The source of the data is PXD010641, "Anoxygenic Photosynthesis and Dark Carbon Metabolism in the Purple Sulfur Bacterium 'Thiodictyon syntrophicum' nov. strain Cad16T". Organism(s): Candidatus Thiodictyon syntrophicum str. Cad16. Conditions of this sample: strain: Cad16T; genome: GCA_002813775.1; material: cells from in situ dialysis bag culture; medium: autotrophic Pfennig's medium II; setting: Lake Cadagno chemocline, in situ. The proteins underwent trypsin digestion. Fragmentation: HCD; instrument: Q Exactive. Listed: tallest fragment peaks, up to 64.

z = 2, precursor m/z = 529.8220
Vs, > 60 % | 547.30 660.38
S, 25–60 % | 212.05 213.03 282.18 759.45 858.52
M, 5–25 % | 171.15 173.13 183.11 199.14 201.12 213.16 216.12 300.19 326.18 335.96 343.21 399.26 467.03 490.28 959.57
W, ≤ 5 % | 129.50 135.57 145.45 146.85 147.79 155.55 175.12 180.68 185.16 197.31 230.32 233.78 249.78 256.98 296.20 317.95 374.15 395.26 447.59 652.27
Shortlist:
  VTVVLGFPAR (high, 99%)
PTMs: none
Mass error: +1.0 ppm
Explained intensity: 76%
Bonds covered: 8 of 9
Organism: Candidatus Thiodictyon
Neutral mass: 1057.629 Da
Order taken from the database: P8-A9
Labelled peaks:
171.15  internal-VV-CO
173.13  a2
175.12  y1
183.11  b2-H2O
185.16  internal-VL-CO
199.14  internal-VV
201.12  b2
213.16  internal-VL
282.18  b3-H2O
300.19  b3
326.18  y3-NH3
343.21  y3
399.26  b4
490.28  y4
547.30  y5
660.38  y6
759.45  y7
858.52  y8
959.57  y9